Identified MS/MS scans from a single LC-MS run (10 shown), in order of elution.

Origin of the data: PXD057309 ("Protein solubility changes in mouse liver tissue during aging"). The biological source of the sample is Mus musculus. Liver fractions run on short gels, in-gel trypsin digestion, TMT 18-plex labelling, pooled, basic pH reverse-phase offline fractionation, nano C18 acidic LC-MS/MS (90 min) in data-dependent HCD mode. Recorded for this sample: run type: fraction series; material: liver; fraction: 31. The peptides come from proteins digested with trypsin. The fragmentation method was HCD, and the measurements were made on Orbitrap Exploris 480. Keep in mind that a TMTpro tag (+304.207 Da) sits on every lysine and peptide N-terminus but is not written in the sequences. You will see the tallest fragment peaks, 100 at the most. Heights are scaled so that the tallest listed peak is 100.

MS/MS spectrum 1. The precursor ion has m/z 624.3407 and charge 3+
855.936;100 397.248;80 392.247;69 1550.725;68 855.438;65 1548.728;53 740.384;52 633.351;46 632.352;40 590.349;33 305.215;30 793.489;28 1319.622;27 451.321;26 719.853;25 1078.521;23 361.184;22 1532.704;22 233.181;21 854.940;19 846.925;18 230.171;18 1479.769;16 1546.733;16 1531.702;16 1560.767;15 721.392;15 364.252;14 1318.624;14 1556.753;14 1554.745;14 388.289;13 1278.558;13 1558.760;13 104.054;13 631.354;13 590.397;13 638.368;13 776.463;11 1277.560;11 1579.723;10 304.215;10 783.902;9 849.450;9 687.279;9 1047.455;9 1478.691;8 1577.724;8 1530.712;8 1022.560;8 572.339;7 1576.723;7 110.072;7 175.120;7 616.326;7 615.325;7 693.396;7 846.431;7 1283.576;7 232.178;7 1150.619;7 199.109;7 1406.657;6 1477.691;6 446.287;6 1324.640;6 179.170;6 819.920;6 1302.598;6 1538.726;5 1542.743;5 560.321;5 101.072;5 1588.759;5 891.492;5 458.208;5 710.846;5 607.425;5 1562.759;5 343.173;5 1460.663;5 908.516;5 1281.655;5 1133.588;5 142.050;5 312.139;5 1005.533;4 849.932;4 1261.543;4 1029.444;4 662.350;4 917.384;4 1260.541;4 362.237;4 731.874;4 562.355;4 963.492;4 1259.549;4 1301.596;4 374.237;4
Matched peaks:
397.248,y(4)++
392.247,b(1)
740.384,y(10)++
590.349,b(3)
305.215,cleaved tag
793.489,y(4)
451.321,y(1)
1078.521,b(7)
1479.769,y(10)
721.392,b(4)
364.252,a(1)
104.054,imm. M
590.397,y(2)-NH3
776.463,y(4)-NH3
304.215,y(2)++
849.450,b(5)
687.279,internal PTMQND
1022.560,y(6)
572.339,b(3)-H2O
693.396,a(4)
1150.619,y(7)
101.072,imm. Q
891.492,y(5)-NH3
458.208,internal PTMQ
710.846,b(10)++
607.425,y(2)
343.173,internal GER
908.516,y(5)
1281.655,y(8)
1133.588,y(7)-NH3
1005.533,y(6)-NH3
731.874,y(10)-NH3++
562.355,a(3)
963.492,b(6)
ID: SPTMQNDGERK (near certain, 99%)

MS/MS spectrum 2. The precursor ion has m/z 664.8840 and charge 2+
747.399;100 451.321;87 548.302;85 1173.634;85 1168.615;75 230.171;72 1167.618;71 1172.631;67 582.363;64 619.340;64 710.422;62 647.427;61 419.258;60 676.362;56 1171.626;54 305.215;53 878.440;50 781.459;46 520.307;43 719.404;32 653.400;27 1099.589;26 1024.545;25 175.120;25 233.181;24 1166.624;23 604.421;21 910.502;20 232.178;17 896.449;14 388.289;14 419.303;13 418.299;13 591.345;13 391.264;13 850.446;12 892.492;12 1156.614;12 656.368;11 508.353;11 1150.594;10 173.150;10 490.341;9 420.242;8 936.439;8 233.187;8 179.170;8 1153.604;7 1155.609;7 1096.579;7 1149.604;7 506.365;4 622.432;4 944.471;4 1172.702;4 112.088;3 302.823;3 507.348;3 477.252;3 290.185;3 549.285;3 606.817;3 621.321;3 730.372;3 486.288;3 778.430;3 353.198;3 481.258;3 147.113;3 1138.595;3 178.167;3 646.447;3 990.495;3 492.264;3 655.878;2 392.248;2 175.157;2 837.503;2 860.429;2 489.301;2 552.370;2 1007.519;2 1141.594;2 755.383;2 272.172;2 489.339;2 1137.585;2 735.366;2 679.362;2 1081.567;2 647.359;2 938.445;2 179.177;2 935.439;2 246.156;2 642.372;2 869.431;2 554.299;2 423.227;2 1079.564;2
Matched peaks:
747.399,b(5)
451.321,y(1)
548.302,b(2)
582.363,y(2)
619.340,b(3)
710.422,y(4)
419.258,b(1)
676.362,b(4)
305.215,cleaved tag
878.440,b(6)
781.459,y(5)
520.307,a(2)
719.404,a(5)
653.400,y(3)
910.502,y(6)
591.345,a(3)
391.264,a(1)
850.446,a(6)
892.492,y(6)-H2O
656.368,parent-NH3++
730.372,b(5)-NH3
655.878,parent-H2O++
860.429,b(6)-H2O
ID: NEAGAMK (near certain, 99%)

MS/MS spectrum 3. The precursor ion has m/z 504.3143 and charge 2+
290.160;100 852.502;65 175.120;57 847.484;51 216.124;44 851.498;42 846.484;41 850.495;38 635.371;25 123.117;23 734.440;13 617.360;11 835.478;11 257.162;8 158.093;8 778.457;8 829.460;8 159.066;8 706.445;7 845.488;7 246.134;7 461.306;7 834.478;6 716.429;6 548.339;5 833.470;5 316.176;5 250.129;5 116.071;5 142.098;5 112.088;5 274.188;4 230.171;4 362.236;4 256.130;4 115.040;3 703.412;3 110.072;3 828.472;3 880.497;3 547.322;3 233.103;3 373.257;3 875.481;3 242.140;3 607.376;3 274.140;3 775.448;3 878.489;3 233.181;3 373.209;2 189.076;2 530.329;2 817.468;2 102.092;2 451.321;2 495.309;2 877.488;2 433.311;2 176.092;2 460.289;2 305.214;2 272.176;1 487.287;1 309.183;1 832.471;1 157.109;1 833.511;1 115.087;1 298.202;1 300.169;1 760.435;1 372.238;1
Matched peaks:
175.120,y(1)
635.371,b(4)
734.440,b(5)
617.360,b(4)-H2O
257.162,y(2)-NH3
158.093,y(1)-NH3
706.445,a(5)
461.306,b(2)
716.429,b(5)-H2O
548.339,b(3)
112.088,imm. R-NH3
274.188,y(2)
362.236,b(1)
256.130,internal VSS-H2O
547.322,y(5)
373.257,y(3)
607.376,a(4)
274.140,internal VSS
373.209,internal VSSV
530.329,b(3)-H2O
495.309,parent-H2O++
433.311,a(2)
460.289,y(4)
305.214,cleaved tag
157.109,y(1)-H2O
833.511,b(6)
ID: GVSSVVR (near certain, 99%)

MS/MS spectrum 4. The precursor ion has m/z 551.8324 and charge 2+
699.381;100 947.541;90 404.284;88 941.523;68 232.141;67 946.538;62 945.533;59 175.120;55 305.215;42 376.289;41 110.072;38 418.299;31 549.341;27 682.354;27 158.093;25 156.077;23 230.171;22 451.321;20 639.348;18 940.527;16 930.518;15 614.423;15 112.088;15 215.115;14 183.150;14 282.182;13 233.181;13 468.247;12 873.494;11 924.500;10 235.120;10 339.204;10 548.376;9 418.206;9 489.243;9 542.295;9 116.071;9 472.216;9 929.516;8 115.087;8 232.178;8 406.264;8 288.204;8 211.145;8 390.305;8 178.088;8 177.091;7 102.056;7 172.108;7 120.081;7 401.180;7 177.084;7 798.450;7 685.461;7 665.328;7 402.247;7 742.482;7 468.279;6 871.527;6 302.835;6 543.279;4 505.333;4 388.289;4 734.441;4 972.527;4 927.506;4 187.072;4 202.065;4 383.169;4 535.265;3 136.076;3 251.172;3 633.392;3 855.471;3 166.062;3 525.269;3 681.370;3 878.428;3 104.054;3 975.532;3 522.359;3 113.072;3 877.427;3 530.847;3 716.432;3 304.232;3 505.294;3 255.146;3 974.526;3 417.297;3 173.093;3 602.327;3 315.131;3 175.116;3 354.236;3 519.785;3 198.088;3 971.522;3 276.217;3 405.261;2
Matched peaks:
699.381,y(7)
404.284,b(1)
232.141,y(2)
175.120,y(1)
305.215,cleaved tag
376.289,a(1)
682.354,y(7)-NH3
158.093,y(1)-NH3
614.423,b(3)
112.088,imm. R-NH3
215.115,y(2)-NH3
282.182,internal PLA
468.247,internal PLAGE
339.204,internal PLAG
418.206,y(4)
489.243,y(5)
472.216,y(5)-NH3
102.056,imm. E
401.180,y(4)-NH3
685.461,b(4)
742.482,b(5)
871.527,b(6)
525.269,internal PLAGEG
681.370,y(7)-H2O
602.327,y(6)
315.131,internal AGEG
ID: VPLAGEGR (near certain, 99%)

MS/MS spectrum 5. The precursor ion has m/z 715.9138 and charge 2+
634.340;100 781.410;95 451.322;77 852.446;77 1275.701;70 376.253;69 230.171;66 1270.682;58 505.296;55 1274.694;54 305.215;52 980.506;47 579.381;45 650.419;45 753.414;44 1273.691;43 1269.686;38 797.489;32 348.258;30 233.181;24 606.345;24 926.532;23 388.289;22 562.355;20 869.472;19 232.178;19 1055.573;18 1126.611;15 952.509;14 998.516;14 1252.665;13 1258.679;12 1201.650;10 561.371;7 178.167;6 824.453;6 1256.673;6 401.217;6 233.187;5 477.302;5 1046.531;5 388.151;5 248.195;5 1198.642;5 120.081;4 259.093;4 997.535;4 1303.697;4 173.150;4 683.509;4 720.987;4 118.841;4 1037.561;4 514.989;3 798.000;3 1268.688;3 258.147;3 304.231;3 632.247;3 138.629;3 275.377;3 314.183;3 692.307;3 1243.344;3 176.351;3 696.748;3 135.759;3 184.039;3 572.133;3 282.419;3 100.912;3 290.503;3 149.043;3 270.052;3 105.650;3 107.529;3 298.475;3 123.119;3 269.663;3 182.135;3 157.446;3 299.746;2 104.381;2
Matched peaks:
634.340,b(3)
781.410,b(4)
451.322,y(1)
852.446,b(5)
376.253,b(1)
505.296,b(2)
305.215,cleaved tag
980.506,b(6)
579.381,y(2)
650.419,y(3)
753.414,a(4)
797.489,y(4)
348.258,a(1)
606.345,a(3)
926.532,y(5)
562.355,y(2)-NH3
1055.573,y(6)
952.509,a(6)
561.371,y(2)-H2O
824.453,a(5)
477.302,a(2)
120.081,imm. F
259.093,internal EE
1037.561,y(6)-H2O
ID: AEEFAQK (near certain, 99%)

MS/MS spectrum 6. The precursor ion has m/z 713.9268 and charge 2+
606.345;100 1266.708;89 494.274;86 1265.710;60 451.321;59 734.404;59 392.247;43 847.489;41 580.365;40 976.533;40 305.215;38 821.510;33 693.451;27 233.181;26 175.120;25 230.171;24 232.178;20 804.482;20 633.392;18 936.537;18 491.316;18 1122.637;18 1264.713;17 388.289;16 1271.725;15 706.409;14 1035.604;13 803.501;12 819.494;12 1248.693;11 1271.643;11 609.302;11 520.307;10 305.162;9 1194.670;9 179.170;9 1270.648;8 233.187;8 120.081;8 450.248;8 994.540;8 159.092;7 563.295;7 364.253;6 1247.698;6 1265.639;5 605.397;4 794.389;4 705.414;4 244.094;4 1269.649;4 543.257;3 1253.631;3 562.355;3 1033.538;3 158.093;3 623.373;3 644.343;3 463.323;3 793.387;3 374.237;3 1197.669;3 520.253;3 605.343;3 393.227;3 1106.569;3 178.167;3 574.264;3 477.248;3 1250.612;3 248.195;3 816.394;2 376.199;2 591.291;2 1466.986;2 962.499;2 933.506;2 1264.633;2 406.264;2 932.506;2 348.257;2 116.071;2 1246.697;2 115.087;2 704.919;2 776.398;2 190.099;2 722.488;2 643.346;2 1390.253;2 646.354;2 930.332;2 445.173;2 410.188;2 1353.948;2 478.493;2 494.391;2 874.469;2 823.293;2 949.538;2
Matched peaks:
606.345,b(3)
451.321,y(1)
734.404,b(4)
392.247,b(1)
847.489,b(5)
580.365,y(2)
976.533,b(6)
305.215,cleaved tag
821.510,y(4)
693.451,y(3)
804.482,y(4)-NH3
936.537,y(5)
491.316,b(2)
706.409,a(4)
1035.604,y(6)
803.501,y(4)-H2O
819.494,a(5)
364.253,a(1)
705.414,parent-NH3++
244.094,internal DQ
562.355,y(2)-H2O
463.323,a(2)
704.919,parent-H2O++
ID: SVDQLEK (near certain, 99%)

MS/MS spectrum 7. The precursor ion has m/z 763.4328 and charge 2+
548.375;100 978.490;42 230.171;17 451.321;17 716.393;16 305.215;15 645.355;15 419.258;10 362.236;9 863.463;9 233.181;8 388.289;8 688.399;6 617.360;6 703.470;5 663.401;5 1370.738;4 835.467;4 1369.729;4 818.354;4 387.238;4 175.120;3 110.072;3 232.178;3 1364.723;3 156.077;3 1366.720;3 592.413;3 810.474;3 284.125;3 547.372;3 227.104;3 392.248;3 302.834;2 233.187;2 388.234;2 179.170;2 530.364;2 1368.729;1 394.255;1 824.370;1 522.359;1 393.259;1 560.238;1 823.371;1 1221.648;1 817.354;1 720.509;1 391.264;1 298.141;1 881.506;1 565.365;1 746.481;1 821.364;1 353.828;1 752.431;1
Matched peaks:
548.375,y(2)
978.490,b(7)
451.321,y(1)
716.393,b(5)
305.215,cleaved tag
645.355,b(4)
419.258,b(2)
362.236,b(1)
863.463,b(6)
688.399,a(5)
617.360,a(4)
663.401,y(3)
835.467,a(6)
810.474,y(4)
284.125,internal GPE
227.104,internal PE
530.364,y(2)-H2O
560.238,internal PEAFD
391.264,a(2)
298.141,internal PEA
881.506,y(5)
ID: GGPEAFDPK (near certain, 99%)

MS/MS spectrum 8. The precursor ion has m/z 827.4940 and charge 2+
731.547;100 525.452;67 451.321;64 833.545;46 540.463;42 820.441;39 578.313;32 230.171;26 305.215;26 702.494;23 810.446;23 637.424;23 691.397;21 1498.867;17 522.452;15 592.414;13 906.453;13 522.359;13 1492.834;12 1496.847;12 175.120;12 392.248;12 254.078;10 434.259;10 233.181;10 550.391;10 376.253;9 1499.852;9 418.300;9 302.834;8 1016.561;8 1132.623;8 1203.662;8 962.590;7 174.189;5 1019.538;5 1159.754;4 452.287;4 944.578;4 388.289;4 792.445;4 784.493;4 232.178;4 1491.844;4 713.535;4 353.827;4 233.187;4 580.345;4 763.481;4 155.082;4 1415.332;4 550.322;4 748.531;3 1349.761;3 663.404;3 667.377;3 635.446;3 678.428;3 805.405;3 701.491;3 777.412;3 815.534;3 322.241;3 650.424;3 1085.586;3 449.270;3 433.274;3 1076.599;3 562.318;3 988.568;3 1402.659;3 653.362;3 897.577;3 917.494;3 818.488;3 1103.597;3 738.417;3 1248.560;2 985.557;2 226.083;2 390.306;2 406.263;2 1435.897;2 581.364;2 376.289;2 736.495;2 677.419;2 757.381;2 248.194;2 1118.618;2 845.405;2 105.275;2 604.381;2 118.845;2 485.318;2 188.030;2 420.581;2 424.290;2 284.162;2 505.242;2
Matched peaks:
451.321,y(1)
305.215,cleaved tag
906.453,b(6)
522.359,y(2)
376.253,b(1)
1132.623,b(8)
1203.662,b(9)
1019.538,b(7)
748.531,y(4)
635.446,y(3)
805.405,b(5)
777.412,a(5)
433.274,b(2)
562.318,b(3)
818.488,parent-H2O++
ID: AGENETIIAK (very likely, 90%)
Probable second peptide in the scan: SGEIEPVSVK [z=2] - b(2) 449.270, y(2) 550.391, b(3) 578.313, y(3) 637.424, b(4) 691.397, y(4) 736.495, b(5) 820.441, y(5) 833.545, b(6) 917.494, y(6) 962.590, b(7) 1016.561, b(8) 1103.597

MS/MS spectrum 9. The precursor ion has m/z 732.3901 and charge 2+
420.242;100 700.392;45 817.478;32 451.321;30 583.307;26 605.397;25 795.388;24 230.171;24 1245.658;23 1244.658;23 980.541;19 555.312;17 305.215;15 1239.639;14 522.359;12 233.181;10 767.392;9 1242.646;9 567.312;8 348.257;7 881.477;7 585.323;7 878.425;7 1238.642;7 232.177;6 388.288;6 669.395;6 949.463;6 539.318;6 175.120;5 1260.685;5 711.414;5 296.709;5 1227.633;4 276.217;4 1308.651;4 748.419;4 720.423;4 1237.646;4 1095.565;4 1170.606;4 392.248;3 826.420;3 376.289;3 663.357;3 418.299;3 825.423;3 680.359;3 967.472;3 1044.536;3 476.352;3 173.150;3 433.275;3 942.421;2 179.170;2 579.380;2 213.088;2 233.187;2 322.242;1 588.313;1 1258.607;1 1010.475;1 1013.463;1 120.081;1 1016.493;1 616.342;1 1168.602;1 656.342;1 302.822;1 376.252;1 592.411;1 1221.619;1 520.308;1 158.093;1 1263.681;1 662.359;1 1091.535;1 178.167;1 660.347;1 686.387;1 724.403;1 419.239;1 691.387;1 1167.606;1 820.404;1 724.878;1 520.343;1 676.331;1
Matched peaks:
420.242,b(1)
700.392,parent-CH4SO++
817.478,y(5)-CH4SO
451.321,y(1)
583.307,b(2)
605.397,y(3)-CH4SO
795.388,b(4)
980.541,y(6)-CH4SO
555.312,a(2)
305.215,cleaved tag
522.359,y(2)
767.392,y(4)-NH3
881.477,y(5)
878.425,b(5)-CH4SO
669.395,y(3)
949.463,b(6)-CH4SO
720.423,y(4)-CH4SO
392.248,a(1)
680.359,b(3)
1044.536,y(6)
942.421,b(5)
1013.463,b(6)
ID: DYPDM(+15.99)AK (near certain, 99%)

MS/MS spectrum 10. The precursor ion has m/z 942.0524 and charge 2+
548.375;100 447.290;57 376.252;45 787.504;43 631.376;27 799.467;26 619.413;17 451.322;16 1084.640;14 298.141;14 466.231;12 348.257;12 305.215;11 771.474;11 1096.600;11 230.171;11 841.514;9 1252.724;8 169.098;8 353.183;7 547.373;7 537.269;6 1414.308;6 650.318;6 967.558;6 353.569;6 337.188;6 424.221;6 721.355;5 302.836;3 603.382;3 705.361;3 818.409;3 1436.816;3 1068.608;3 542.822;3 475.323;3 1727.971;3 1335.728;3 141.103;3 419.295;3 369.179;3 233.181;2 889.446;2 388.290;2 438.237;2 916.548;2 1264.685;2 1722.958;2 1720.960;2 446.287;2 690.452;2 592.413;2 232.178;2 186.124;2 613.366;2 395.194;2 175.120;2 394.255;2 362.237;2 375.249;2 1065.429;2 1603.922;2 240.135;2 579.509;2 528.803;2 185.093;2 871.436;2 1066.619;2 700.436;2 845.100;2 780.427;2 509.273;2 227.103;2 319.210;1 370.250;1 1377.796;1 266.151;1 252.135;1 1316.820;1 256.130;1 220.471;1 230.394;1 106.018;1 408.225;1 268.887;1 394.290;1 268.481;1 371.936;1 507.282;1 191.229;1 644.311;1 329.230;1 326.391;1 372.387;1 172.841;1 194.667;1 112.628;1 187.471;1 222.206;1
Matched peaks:
548.375,y(2)
447.290,b(2)
376.252,b(1)
787.504,y(5)
631.376,b(4)
799.467,b(6)
619.413,y(3)
451.322,y(1)
1084.640,y(8)
298.141,internal PAE
466.231,internal PAPAE
348.257,a(1)
305.215,cleaved tag
771.474,a(6)
1096.600,b(9)
1252.724,y(10)
169.098,internal AP
353.183,internal APSP
537.269,internal PAEPAA
967.558,b(8)
337.188,internal PAPA
603.382,a(4)
1436.816,y(12)
1068.608,a(9)
542.822,y(8)++
1335.728,b(12)
141.103,internal AP-CO
419.295,a(2)
369.179,internal APAE
916.548,y(6)
1264.685,b(11)
690.452,y(4)
613.366,b(4)-H2O
395.194,internal PAEP
240.135,internal APA
185.093,internal PS
1066.619,y(8)-H2O
227.103,internal EP
266.151,internal PAP
256.130,internal APS
ID: AAPSPAPAEPAAPK (near certain, 99%)